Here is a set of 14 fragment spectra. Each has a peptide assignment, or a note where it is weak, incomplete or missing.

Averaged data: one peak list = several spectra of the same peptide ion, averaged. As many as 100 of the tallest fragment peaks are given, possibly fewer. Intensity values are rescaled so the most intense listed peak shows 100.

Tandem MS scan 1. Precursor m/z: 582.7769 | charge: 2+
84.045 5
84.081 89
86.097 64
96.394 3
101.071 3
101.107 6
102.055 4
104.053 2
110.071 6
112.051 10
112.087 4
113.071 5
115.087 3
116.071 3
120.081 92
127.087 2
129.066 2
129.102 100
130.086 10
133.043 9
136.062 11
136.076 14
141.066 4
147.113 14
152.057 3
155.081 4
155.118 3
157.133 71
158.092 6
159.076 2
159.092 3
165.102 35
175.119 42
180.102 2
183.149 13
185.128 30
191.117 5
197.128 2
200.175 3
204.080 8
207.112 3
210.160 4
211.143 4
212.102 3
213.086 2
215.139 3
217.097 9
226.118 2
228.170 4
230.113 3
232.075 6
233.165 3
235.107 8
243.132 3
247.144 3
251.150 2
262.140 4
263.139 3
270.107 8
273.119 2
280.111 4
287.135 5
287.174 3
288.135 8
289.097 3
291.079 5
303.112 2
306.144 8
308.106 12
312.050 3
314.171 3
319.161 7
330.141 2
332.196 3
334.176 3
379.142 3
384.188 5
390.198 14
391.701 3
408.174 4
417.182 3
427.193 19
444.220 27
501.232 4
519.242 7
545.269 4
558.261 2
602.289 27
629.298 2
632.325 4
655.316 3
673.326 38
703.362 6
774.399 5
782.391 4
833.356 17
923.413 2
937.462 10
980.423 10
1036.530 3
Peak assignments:
120.081,imm F
157.133,a2
86.097,imm L/I
175.119,y1
673.326,y7
185.128,b2
602.289,y6
444.220,y4
427.193,y4-NH3
833.356,y8
308.106,internal FC(+57.02)
980.423,y9
133.043,imm C(cam)
270.107,internal PGD
204.080,internal C(+57.02)A-CO
232.075,internal C(+57.02)A
158.092,y1-NH3
280.111,internal FC(+57.02)-CO
141.066,internal GT-H2O
545.269,y5
112.087,imm R-NH3
155.081,internal PG
408.174,y8-H2O++
289.097,internal C(+57.02)AG
332.196,b3
101.071,internal AG-CO
655.316,y7-H2O
230.113,internal AGT
379.142,internal FC(+57.02)A
212.102,internal AGT-H2O
417.182,y8++
127.087,internal PG-CO
330.141,y3-NH3
129.066,internal AG
273.119,y2-NH3
159.076,internal GT
Match: AIFC(+57.02)AGTPGDR
Probability correct: 0.99
Could also be: none in contention

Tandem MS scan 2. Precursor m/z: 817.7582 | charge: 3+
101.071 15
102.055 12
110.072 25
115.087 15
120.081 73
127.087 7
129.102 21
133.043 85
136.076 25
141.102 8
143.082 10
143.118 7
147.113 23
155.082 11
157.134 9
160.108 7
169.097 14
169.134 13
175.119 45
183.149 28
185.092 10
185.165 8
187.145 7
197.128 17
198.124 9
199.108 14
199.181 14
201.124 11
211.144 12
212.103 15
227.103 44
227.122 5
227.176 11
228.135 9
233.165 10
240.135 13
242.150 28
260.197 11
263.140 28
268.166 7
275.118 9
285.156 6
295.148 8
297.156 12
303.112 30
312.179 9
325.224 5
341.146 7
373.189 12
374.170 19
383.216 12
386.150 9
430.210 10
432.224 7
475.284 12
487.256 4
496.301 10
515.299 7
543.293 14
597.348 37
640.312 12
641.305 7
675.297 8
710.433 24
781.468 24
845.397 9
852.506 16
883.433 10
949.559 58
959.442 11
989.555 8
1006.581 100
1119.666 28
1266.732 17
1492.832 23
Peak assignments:
1006.581,y10
133.043,imm C(cam)
120.081,imm F
949.559,y9
175.119,y1
227.103,internal PE
597.348,y5
303.112,b3
1119.666,y11
110.072,imm H
781.468,y7
710.433,y6
1492.832,y14
374.170,internal PEF
1266.732,y12
852.506,y8
115.087,a2
212.103,internal NP
101.071,imm Q
199.108,internal PE-CO
543.293,internal PQFGL
169.097,internal PA
240.135,internal PAA
373.189,internal PQF
102.055,imm E
475.284,y9++
383.216,y3
297.156,internal GPAA
155.082,internal GP
959.442,b9
143.082,b2
496.301,y4
430.210,internal PQFG
386.150,internal C(+57.02)PQ
228.135,internal LN
275.118,a3
312.179,y2
845.397,b8
295.148,y2-NH3
675.297,b6
141.102,internal PA-CO
989.555,y10-NH3
341.146,internal NPE
268.166,internal IGP
127.087,internal GP-CO
432.224,internal FGLN
285.156,internal GLN
487.256,internal PEFI
Match: AAC(+57.02)PQFGLNPEFIGPAAITLAHR
Probability correct: 0.99
Could also be: none in contention

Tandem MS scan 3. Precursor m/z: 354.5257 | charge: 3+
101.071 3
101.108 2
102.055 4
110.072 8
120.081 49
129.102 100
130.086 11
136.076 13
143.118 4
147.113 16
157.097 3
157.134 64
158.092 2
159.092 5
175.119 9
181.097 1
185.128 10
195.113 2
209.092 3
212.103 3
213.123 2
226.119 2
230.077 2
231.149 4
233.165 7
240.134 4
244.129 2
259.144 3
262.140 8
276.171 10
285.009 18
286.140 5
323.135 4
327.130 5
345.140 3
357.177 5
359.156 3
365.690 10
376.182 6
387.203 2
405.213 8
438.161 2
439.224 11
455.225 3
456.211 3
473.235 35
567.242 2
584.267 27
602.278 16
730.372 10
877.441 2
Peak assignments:
129.102,y1-H2O
157.134,a2
120.081,imm F
473.235,y4
584.267,y5-H2O
602.278,y5
147.113,y1
439.224,y7++
130.086,y1-NH3
365.690,y6++
276.171,internal FK
730.372,y6
185.128,b2
405.213,internal FKE
262.140,y2
376.182,y3
357.177,y6-NH3++
327.130,internal PND
102.055,imm E
212.103,internal PN
456.211,y4-NH3
359.156,y3-NH3
455.225,y4-H2O
877.441,y7
230.077,internal ND
387.203,internal FKE-H2O
101.108,imm K
244.129,y2-H2O
Match: ALFKEPNDK
Probability correct: 0.99
Could also be: none in contention

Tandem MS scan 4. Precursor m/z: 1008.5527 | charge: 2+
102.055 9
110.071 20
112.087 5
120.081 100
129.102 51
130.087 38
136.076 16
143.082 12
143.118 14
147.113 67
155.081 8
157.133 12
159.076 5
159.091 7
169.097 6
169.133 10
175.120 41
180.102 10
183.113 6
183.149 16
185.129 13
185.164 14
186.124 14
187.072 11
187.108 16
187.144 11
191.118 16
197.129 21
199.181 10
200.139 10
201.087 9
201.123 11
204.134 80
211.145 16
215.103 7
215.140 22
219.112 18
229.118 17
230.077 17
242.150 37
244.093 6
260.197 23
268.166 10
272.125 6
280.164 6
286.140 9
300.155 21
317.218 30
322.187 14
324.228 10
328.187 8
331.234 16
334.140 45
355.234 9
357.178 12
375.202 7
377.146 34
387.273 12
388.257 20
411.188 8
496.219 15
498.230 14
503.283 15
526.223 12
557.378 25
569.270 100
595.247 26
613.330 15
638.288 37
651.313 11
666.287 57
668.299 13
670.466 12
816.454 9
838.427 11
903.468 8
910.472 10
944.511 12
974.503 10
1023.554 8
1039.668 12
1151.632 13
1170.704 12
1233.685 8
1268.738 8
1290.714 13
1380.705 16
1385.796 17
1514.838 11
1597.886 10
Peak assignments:
175.120,y1
242.150,b3
557.378,y5
1385.796,y12
1039.668,y9
1170.704,y10
670.466,y6
143.082,b2
387.273,y3
1514.838,y13
1597.886,y14-CH4SO
102.055,imm E
355.234,b4
112.087,imm R-NH3
Match: AAVLM(+15.99)ESQMQQLIGILVR
Probability correct: 0.90
Could also be: none in contention

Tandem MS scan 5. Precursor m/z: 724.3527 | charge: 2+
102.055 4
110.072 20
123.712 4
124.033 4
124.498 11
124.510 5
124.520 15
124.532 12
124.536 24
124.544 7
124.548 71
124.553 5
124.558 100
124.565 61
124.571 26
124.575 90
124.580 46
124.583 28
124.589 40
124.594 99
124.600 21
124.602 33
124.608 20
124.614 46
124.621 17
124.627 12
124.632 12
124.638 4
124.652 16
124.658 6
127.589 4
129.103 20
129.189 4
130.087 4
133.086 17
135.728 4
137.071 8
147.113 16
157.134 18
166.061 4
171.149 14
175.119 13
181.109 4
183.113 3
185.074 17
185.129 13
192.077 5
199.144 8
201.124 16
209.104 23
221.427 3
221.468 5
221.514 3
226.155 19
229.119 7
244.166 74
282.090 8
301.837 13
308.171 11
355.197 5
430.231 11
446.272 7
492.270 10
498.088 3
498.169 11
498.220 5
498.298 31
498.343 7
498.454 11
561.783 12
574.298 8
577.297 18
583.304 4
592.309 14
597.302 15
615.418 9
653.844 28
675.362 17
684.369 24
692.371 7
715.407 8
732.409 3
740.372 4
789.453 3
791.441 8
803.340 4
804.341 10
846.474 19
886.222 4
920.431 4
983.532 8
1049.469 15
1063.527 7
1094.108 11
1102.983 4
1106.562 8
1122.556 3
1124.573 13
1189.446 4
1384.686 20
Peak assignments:
244.166,y2
129.103,y1-H2O
110.072,imm H
226.155,y2-H2O
846.474,y8
577.297,y5
157.134,a2
675.362,parent-H3PO4++
147.113,y1
185.129,b2
430.231,y4
355.197,y3-H2O
130.087,y1-NH3
102.055,imm E
789.453,y7
Match: ALAEH(+79.97)GIVFGEPK
Probability correct: 0.90
Could also be: none in contention

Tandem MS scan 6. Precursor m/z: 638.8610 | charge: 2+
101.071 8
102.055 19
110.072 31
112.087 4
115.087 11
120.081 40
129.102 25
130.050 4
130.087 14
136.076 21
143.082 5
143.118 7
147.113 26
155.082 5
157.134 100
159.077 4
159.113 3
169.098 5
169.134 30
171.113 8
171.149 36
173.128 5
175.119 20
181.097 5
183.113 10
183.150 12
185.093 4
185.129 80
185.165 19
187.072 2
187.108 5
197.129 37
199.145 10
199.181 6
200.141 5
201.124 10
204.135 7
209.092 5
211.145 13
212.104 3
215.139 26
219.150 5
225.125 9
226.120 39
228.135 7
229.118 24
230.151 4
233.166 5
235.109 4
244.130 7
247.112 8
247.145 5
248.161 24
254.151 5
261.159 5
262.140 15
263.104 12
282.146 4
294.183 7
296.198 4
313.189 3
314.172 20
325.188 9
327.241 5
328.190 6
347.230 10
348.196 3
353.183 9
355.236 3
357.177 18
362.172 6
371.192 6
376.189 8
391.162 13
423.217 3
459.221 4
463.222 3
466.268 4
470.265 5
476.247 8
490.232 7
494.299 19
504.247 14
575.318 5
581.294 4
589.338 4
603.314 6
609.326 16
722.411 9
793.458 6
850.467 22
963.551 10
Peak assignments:
157.134,a2
185.129,b2
120.081,imm F
147.113,y1
129.102,y1-H2O
248.161,y2
850.467,y8
314.172,b3
494.299,y4
102.055,imm E
357.177,internal GAID
609.326,y5
130.087,y1-NH3
347.230,y3
963.551,y9
722.411,y6
376.189,internal IDF
362.172,internal DFV
371.192,internal ELGA
230.151,y2-H2O
466.268,b5-H2O
348.196,internal FVT
463.222,internal DFVT
355.236,internal LGAI
Match: ALELGAIDFVTK
Probability correct: 0.99
Could also be: none in contention

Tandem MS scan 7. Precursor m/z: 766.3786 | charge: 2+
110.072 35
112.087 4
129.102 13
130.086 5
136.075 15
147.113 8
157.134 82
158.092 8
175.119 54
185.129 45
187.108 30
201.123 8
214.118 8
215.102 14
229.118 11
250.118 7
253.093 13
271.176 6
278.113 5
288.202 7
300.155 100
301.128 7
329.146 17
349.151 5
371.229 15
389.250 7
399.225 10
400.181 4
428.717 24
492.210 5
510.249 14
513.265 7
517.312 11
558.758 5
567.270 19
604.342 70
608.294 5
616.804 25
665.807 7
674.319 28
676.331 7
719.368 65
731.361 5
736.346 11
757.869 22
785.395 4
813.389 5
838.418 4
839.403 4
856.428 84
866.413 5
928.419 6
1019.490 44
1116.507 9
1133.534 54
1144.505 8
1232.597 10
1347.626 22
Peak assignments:
300.155,b3
856.428,y8
157.134,a2
604.342,y6
719.368,y7
175.119,y1
1133.534,y10
185.129,b2
1019.490,y9
110.072,imm H
187.108,internal DV-CO
674.319,y12++
616.804,y11++
428.717,y8++
757.869,parent-NH3++
1347.626,y12
567.270,y10++
329.146,internal DVN
371.229,a4
136.075,imm Y
215.102,internal DV
510.249,y9++
253.093,internal HD
517.312,y5
229.118,internal ID
1232.597,y11
399.225,b4
1116.507,y10-NH3
214.118,internal VN
201.123,internal ID-CO
158.092,y1-NH3
676.331,b6
513.265,b5
288.202,y2
301.128,internal YH
250.118,internal NY-CO
389.250,y3
665.807,y12-NH3++
271.176,y2-NH3
928.419,b8
558.758,y10-NH3++
813.389,b7
608.294,y11-NH3++
278.113,internal NY
492.210,internal DVNY
839.403,y8-NH3
838.418,y8-H2O
785.395,a7
112.087,imm R-NH3
Match: AIDVNYHDSGATIR
Probability correct: 0.99
Could also be: none in contention

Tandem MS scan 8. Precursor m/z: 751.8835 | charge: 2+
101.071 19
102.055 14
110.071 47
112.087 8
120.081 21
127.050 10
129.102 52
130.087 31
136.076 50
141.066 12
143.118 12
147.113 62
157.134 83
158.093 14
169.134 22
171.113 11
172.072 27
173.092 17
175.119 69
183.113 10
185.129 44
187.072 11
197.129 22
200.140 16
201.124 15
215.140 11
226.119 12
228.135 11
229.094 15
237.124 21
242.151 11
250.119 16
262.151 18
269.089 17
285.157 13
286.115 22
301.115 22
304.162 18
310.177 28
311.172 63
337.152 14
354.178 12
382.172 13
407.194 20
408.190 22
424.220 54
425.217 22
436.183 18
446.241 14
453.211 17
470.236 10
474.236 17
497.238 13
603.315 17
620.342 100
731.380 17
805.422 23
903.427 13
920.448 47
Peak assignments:
620.342,y5
157.134,a2
311.172,internal PVN
147.113,y1
424.220,y3
129.102,y1-H2O
136.076,imm Y
920.448,y8
185.129,b2
130.087,y1-NH3
310.177,y2
172.072,internal GN
805.422,y7
301.115,internal N(+0.98)GQ
169.134,internal PV-CO
197.129,internal PV
425.217,y3 isotope
286.115,internal GNN
407.194,y3-NH3
101.071,imm Q
453.211,b5-NH3
731.380,y6-NH3
474.236,internal PVNY
603.315,y5-NH3
200.140,internal NI-CO
229.094,internal NN
285.157,internal LGN
903.427,y8-NH3
226.119,internal QP
143.118,internal LG-CO
171.113,internal LG
242.151,b3
228.135,internal NI
470.236,b5
Match: ALGNNIN(+0.98)GQPVNYK
Probability correct: 0.99
Could also be: none in contention

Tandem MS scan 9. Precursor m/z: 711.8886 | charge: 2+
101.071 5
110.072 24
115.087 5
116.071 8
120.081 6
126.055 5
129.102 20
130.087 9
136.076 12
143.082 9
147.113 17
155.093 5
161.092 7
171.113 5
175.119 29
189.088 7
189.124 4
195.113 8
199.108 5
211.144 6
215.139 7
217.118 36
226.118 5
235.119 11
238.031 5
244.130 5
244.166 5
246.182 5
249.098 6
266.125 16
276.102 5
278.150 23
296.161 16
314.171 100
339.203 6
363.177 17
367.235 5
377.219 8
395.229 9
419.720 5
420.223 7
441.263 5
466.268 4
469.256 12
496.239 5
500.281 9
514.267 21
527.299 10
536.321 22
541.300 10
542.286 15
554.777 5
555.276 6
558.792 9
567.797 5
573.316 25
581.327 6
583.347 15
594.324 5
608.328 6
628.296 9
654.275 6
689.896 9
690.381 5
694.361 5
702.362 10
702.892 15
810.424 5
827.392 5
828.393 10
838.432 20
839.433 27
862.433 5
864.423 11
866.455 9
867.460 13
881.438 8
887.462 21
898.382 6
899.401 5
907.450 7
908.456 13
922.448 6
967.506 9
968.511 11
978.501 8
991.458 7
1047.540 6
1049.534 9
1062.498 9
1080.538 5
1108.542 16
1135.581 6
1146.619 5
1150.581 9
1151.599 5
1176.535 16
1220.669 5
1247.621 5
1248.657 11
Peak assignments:
175.119,y1
536.321,y4
887.462,b9
1248.657,b12
1049.534,y9-NH3
143.082,b2
1150.581,y10-NH3
978.501,y8-NH3
1135.581,b11
339.203,b4-H2O
120.081,imm F
115.087,a2
1220.669,a12
1151.599,y10-NH3 isotope
Match: AALTATSRDTFIR
Probability correct: 0.90
Could also be: none in contention

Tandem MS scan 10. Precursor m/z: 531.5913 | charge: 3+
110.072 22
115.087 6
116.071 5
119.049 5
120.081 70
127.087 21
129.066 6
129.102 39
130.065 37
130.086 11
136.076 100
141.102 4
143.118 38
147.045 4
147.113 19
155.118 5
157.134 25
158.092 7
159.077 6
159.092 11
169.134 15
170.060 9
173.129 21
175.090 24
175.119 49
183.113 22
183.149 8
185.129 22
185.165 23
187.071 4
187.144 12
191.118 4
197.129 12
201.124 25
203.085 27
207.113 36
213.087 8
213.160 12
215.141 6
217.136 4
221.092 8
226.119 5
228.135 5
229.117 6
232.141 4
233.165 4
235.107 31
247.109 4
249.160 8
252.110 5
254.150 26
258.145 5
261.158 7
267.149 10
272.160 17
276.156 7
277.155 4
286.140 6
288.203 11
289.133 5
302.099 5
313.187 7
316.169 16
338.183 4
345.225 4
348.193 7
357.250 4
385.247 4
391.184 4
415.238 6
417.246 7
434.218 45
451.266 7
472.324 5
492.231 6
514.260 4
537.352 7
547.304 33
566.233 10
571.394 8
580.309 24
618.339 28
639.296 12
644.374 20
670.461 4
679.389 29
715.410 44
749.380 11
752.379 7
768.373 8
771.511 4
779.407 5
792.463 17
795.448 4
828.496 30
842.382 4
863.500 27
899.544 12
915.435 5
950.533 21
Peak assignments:
175.119,y1
434.218,y4
547.304,y5
618.339,y6
203.085,b2
175.090,a2
316.169,b3
749.380,y7
158.092,y1-NH3
415.238,b4
289.133,y2-NH3
Match: AMLVAN(+0.98)DQMALGAMR
Probability correct: 0.99
Could also be: none in contention

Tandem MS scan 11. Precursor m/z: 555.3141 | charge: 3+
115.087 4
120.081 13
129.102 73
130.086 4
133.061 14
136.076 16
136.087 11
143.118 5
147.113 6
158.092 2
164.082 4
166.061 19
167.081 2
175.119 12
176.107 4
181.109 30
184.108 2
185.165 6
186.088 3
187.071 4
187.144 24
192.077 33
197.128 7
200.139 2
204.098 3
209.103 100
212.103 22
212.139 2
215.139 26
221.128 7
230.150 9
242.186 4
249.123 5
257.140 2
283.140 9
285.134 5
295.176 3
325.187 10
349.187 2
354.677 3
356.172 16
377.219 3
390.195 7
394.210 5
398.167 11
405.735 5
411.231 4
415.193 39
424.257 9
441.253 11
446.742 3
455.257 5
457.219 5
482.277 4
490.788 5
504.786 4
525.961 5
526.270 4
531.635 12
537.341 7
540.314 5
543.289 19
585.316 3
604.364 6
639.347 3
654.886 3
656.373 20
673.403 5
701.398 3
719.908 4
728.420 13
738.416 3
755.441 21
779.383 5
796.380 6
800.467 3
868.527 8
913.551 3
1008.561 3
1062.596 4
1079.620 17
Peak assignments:
209.103,b2
415.193,y4
181.109,a2
212.103,internal PN
755.441,y7
656.373,y6
543.289,y5
1079.620,y10
356.172,b3
133.061,y1
120.081,imm F
728.420,y13++
531.635,y14+++
441.253,internal TKPN
398.167,y4-NH3
325.187,internal PNI
424.257,internal PNIV
283.140,internal PNA
230.150,internal TK
868.527,y8
390.195,b7-NH3++
537.341,internal PNIVI
221.128,internal FT-CO
604.364,y11++
540.314,y10++
249.123,internal FT
779.383,b7-NH3
285.134,internal HF
457.219,b4
411.231,internal KPNA
504.786,b9++
1062.596,y10-NH3
719.908,y13-NH3++
242.186,internal IK
187.071,y2-NH3
204.098,y2
639.347,y6-NH3
738.416,y7-NH3
446.742,b8-NH3++
585.316,b5
654.886,y12++
377.219,internal FTK
1008.561,b9
186.088,y2-H2O
257.140,internal HF-CO
212.139,internal TK-H2O
184.108,internal PN-CO
Match: AHFTKPNIVIKPNAN
Probability correct: 0.99
Could also be: none in contention

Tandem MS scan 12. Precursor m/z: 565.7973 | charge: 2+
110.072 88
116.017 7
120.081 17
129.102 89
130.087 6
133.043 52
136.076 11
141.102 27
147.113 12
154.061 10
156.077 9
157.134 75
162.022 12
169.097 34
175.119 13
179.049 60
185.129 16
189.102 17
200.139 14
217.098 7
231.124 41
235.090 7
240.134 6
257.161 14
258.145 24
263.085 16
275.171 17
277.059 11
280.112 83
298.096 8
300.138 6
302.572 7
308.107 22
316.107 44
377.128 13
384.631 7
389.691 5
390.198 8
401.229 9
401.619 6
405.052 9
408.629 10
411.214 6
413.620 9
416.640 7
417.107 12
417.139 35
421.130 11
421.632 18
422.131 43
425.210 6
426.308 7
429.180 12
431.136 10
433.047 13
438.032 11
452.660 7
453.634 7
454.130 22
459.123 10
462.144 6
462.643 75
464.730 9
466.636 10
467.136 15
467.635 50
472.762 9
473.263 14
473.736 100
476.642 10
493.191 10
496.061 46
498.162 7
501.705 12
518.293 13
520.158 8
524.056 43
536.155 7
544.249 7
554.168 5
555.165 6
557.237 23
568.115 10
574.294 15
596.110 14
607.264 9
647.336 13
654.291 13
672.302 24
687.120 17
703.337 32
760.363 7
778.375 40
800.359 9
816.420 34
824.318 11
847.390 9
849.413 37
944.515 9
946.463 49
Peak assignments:
473.736,y8++
129.102,y1-H2O
157.134,a2
946.463,y8
778.375,y6
849.413,y7
672.302,internal PAMEKD
258.145,y2-NH3
275.171,y2
185.129,b2
257.161,y2-H2O
518.293,y4
647.336,y5
429.180,internal PAME
147.113,y1
464.730,y8-H2O++
390.198,y3
760.363,y6-H2O
300.138,internal PAM
425.210,y7++
130.087,y1-NH3
389.691,y6++
Match: AIPAMEKDQK
Probability correct: 0.99
Could also be: none in contention

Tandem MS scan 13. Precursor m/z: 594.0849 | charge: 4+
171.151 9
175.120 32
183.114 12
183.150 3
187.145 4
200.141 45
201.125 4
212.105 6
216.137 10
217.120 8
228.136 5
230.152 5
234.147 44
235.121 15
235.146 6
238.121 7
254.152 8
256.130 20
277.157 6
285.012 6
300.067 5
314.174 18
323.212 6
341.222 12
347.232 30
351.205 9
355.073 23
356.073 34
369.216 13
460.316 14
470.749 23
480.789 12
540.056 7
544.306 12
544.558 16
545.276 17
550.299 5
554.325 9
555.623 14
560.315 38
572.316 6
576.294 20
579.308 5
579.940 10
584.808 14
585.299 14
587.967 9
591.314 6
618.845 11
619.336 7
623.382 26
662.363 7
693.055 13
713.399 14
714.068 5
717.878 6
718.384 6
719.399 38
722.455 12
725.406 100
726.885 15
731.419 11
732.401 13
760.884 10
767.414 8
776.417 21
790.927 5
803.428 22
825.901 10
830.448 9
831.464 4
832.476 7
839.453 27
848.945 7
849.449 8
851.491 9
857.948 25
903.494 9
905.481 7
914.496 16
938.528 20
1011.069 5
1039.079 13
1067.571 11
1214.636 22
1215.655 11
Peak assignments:
725.406,y19+++
200.141,b2
234.147,y2
347.232,y3
839.453,y14++
623.382,y5
1214.636,y10
256.130,internal PGT
938.528,y8
544.558,y19++++ isotope
460.316,y4
369.216,internal PGTI
1039.079,y18++
693.055,y18+++
544.306,y19++++
183.114,b2-NH3
722.455,y6
1067.571,y9
1215.655,y10 isotope
216.137,y2-H2O
903.494,y15++
830.448,y14-H2O++
851.491,y7
217.120,y2-NH3
238.121,internal PGT-H2O
235.146,y2 isotope
714.068,b19+++
228.136,b5++
790.927,y13++
Match: AKPGTIKPHTKFESEVYILSK
Probability correct: 0.99
Could also be: none in contention

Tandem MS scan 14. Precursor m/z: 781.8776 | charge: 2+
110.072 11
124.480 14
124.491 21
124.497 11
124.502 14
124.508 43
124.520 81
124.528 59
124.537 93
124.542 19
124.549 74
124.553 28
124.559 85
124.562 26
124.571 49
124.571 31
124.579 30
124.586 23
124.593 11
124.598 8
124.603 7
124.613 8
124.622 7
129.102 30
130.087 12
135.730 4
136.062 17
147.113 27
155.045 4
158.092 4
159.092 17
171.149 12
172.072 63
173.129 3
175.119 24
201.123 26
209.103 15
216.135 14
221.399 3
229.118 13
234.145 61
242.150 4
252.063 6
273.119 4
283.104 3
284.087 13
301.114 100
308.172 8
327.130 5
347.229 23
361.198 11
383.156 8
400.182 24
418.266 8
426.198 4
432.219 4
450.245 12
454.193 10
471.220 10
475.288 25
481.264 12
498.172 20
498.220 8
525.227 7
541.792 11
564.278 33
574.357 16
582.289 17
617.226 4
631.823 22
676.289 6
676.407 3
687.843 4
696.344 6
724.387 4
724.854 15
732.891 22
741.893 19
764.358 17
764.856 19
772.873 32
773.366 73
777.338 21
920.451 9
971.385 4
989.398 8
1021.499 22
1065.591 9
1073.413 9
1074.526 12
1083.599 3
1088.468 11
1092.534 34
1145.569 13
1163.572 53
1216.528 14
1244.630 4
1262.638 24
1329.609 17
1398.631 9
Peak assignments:
301.114,b4
773.366,parent-NH3++
1163.572,y10
1092.534,y9
772.873,parent-H2O++
129.102,y1-H2O
147.113,y1
1262.638,y11
400.182,b5
631.823,y11++
1021.499,y8
582.289,y10++
1145.569,y10-H2O
284.087,b4-NH3
1074.526,y9-H2O
130.087,y1-NH3
471.220,b6
454.193,b6-NH3
1398.631,b14-H2O
383.156,b5-NH3
525.227,b7-NH3
1244.630,y11-H2O
273.119,a4
242.150,internal VAA
283.104,b4-H2O
Match: AN(+0.98)GGVAAM(+15.99)DKIN(+0.98)QQK
Probability correct: 0.80
Could also be: AN(+0.98)GGVAAM(+15.99)DKINQQ(+0.98)K, probability 0.05
The site of the modification is ambiguous.

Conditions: Taxonomy: Escherichia coli. Ion dissociation was performed by HCD.